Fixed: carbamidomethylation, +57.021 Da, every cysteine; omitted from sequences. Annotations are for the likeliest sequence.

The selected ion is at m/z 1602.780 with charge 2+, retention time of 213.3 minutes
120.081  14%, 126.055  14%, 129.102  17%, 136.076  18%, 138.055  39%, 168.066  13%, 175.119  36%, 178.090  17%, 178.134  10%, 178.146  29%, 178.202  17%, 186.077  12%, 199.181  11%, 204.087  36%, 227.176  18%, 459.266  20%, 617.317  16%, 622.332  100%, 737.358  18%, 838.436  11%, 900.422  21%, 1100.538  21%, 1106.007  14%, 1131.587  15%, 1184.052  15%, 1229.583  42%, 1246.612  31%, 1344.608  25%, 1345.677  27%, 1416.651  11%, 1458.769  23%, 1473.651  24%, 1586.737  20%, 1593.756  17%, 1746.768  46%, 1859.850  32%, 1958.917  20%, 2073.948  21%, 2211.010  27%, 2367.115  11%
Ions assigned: imm F 120.08, imm Y 136.08, y1 175.12, a2 199.18, b2 227.18, y5 459.27, y6 622.33, y7 737.36, b7 838.44, y8 900.42, y10 1100.54, y19++ 1106.01, b10 1131.59, y21++ 1184.05, y11 1229.58, b11 1246.61, y12 1344.61, b12 1345.68, b13 1458.77, y13 1473.65, y14 1586.74, parent-H2O++ 1593.76, y15 1746.77, y16 1859.85, y17 1958.92, y18 2073.95, y19 2211.01, y21 2367.12
Sequence: LLFSYVDGVHDVICLEDESIYDYGGAVR
Match confidence: secure, 99%
Modified residues: only the fixed ones
Calculated mass: 3203.5121 Da
Backbone bonds with an ion: 17 of 27
Protein match: CHK kinase-like domain-containing protein (101744771, A0A8R2DNN7)
Position in protein: 135-162
Organism: Bombyx mori
Order not fixed by the main ion series: F3-D7, G8-V9, S19-I20, G24-V27

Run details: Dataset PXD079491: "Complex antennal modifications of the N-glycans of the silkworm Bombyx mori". Sampled organism(s): Bombyx mori. Experimental condition: extract: HILIC glycopeptide enrichment, trypsin in-solution digest. The protease here was trypsin. Mass spectrometer Q Exactive HF, fragmentation HCD.